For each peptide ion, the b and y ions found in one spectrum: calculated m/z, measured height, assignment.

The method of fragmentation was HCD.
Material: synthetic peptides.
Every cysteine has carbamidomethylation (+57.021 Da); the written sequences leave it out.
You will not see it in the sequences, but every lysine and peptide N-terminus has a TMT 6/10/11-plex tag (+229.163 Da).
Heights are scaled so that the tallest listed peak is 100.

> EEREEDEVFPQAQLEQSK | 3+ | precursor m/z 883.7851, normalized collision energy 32
296.187 2 = y3++
322.682 2 = b3++
359.213 4 = b1+
376.276 23 = y1+
387.203 3 = b4++
451.724 6 = b5++
463.308 48 = y2+
481.279 1 = y6++
488.255 3 = b2+
509.238 57 = b6++
516.798 1 = y7++
573.759 49 = b7++
580.827 1 = y8++
591.366 53 = y3+
623.293 50 = b8++
629.354 49 = y9++
644.357 2 = b3+
696.828 100 = b9++
702.888 11 = y10++
720.409 74 = y4+
745.354 20 = b10++
773.399 1 = b4+
809.383 60 = b11++
833.493 56 = y5+
844.902 43 = b12++
902.442 2 = b5+
908.931 59 = b13++
961.552 29 = y6+
965.473 18 = b14++
1017.469 15 = b6+
1029.995 17 = b15++
1032.589 33 = y7+
1081.550 2 = y16++
1094.024 5 = b16++
1137.540 3 = b17++
1146.511 15 = b7+
1160.647 8 = y8+
1245.580 20 = b8+
1257.700 31 = y9+
1392.648 44 = b9+
1404.768 4 = y10+
1503.837 1 = y11+
1617.759 4 = b11+
1632.879 3 = y12+
1688.797 3 = b12+
1816.855 1 = b13+

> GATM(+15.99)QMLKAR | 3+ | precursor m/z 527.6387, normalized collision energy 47
175.119 100 = y1+
246.156 13 = y2+
287.192 23 = b1+
302.211 5 = y3++
358.229 40 = b2+
358.753 6 = y4++
424.273 7 = y5++
459.276 61 = b3+
488.302 11 = y6++
603.414 9 = y3+
606.312 7 = b4+
716.498 10 = y4+
734.370 5 = b5+
847.539 11 = y5+
975.597 5 = y6+

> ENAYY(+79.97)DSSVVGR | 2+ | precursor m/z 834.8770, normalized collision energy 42
175.119 57 = y1+
232.140 36 = y2+
331.209 56 = y3+
359.213 47 = b1+
430.277 12 = y4+
473.256 43 = b2+
517.309 15 = y5+
544.293 45 = b3+
604.341 100 = y6+
707.356 52 = b4+
719.368 8 = y7+
950.386 9 = b5+
962.398 4 = y8+
1065.413 18 = b6+
1125.461 4 = y9+
1152.445 2 = b7+
1196.498 6 = y10+
1239.477 2 = b8+
1310.541 5 = y11+

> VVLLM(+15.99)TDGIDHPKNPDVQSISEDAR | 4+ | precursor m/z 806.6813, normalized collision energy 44
175.119 33 = y1+
246.156 98 = y2+
329.239 62 = b1+
361.183 9 = y3+
428.307 85 = b2+
490.226 2 = y4+
541.391 100 = b3+
577.258 9 = y5+
654.475 47 = b4+
690.342 5 = y6+
777.374 12 = y7+
801.511 4 = b5+
844.444 2 = y13++
892.971 4 = y14++
905.432 7 = y8+
1004.501 20 = y9+
1017.585 1 = b7+
1074.607 1 = b8+
1119.528 3 = y10+
1216.580 9 = y11+
1330.623 3 = y12+

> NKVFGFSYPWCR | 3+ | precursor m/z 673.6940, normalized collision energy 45
175.119 100 = y1+
335.150 18 = y2+
344.213 49 = b1+
351.239 53 = b2++
400.773 32 = b3++
474.308 31 = b4++
502.818 66 = b5++
521.229 13 = y3+
576.352 53 = b6++
618.282 52 = y4+
619.869 49 = b7++
701.471 13 = b2+
781.345 11 = y5+
800.539 9 = b3+
868.377 13 = y6+
947.608 4 = b4+
1004.629 7 = b5+
1015.445 4 = y7+
1072.467 18 = y8+
1151.698 4 = b6+
1219.535 18 = y9+
1238.730 6 = b7+
1318.604 6 = y10+

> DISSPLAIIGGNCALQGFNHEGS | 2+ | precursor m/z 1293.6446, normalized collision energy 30
345.197 42 = b1+
429.173 35 = y4+
458.281 21 = b2+
543.216 30 = y5+
545.313 28 = b3+
632.345 73 = b4+
690.284 8 = y6+
747.306 58 = y7+
842.482 40 = b6+
875.364 16 = y8+
913.519 59 = b7+
988.448 15 = y9+
1026.603 100 = b8+
1139.687 85 = b9+
1148.091 45 = b20++
1196.709 17 = b10+
1212.613 76 = b21++
1241.123 33 = b22++
1367.773 11 = b12+
1390.580 10 = y13+
1447.602 55 = y14+
1527.804 10 = b13+
1560.686 26 = y15+
1673.770 14 = y16+
1711.925 11 = b15+
1744.807 9 = y17+
1954.944 14 = y19+

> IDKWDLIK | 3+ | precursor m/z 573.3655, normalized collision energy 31
343.254 5 = b1+
376.276 13 = y1+
408.273 8 = b3++
458.281 18 = b2+
489.360 8 = y2+
501.313 7 = b4++
558.826 100 = b5++
602.444 47 = y3+
615.368 12 = b6++
630.908 30 = y6++
671.910 9 = b7++
688.421 14 = y7++
717.471 6 = y4+
903.550 4 = y5+
1116.645 1 = b5+

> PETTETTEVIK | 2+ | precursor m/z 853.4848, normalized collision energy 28
376.276 100 = y1+
456.266 51 = b2+
489.360 47 = y2+
557.313 26 = b3+
588.428 37 = y3+
658.361 17 = b4+
717.471 18 = y4+
787.404 31 = b5+
818.518 20 = y5+
888.451 17 = b6+
919.566 25 = y6+
989.499 11 = b7+
1048.609 14 = y7+
1118.542 30 = b8+
1149.656 15 = y8+
1217.610 28 = b9+
1250.704 25 = y9+
1330.694 28 = b10+

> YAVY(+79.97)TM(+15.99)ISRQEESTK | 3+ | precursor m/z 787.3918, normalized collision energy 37
376.276 71 = y1+
393.234 100 = b1+
464.271 81 = b2+
477.323 24 = y2+
553.804 27 = y7++
563.339 61 = b3+
564.355 76 = y3+
597.320 50 = y8++
653.862 25 = y9++
693.398 55 = y4+
769.867 7 = b10++
777.903 8 = y11++
806.369 23 = b4+
822.441 39 = y5+
907.416 16 = b5+
948.952 10 = y13++
950.499 32 = y6+
984.471 11 = y14++

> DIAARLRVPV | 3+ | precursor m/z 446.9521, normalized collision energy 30
215.139 54 = y2+
314.207 3 = y3+
345.197 51 = b1+
378.732 14 = b5++
458.281 24 = b2+
470.309 5 = y4+
497.830 100 = y9++
513.325 10 = b7++
529.318 14 = b3+
583.393 17 = y5+
600.355 5 = b4+

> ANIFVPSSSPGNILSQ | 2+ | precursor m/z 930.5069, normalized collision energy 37
147.076 10 = y1+
234.108 16 = y2+
301.207 5 = b1+
347.193 2 = y3+
415.250 14 = b2+
528.334 29 = b3+
675.403 85 = b4+
728.394 8 = y7+
774.471 100 = b5+
815.426 1 = y8+
871.524 1 = b6+
958.556 5 = b7+
1045.588 5 = b8+
1086.543 2 = y11+
1132.620 11 = b9+
1400.737 3 = b12+

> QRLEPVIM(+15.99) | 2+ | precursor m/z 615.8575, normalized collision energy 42
166.053 44 = y1+
279.137 16 = y2+
358.229 7 = b1+
378.732 66 = b4++
427.258 100 = b5++
475.258 3 = y4+
476.793 73 = b6++
514.330 9 = b2+
533.335 19 = b7++
627.414 3 = b3+
756.457 23 = b4+
853.509 6 = b5+
952.578 28 = b6+
1065.662 2 = b7+

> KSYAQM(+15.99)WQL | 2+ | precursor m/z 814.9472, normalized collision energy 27
260.160 7 = y2+
446.240 4 = y3+
454.784 2 = b4++
518.813 10 = b5++
587.428 7 = b1+
592.331 33 = b6++
593.275 2 = y4+
674.460 2 = b2+
685.371 42 = b7++
721.334 2 = y5+
749.400 100 = b8++
837.523 3 = b3+
908.561 6 = b4+
1036.619 9 = b5+
1183.655 7 = b6+
1369.734 5 = b7+

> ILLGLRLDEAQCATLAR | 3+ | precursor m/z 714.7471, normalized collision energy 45
175.119 100 = y1+
246.156 12 = y2+
343.254 61 = b1+
359.240 10 = y3+
448.318 10 = b6++
456.338 61 = b2+
460.288 12 = y4+
504.860 3 = b7++
531.325 14 = y5+
562.374 36 = b8++
569.422 34 = b3+
626.444 57 = b4+
626.895 36 = b9++
662.414 24 = b10++
691.356 19 = y6+
726.443 24 = b11++
739.528 16 = b5+
787.409 5 = y14++
806.458 15 = b12++
819.414 13 = y7+
841.977 6 = b13++
890.451 29 = y8+
892.501 3 = b14++
895.629 4 = b6+
900.493 5 = y16++
1019.494 32 = y9+
1123.740 4 = b8+
1134.521 20 = y10+
1247.605 15 = y11+
1252.783 3 = b9+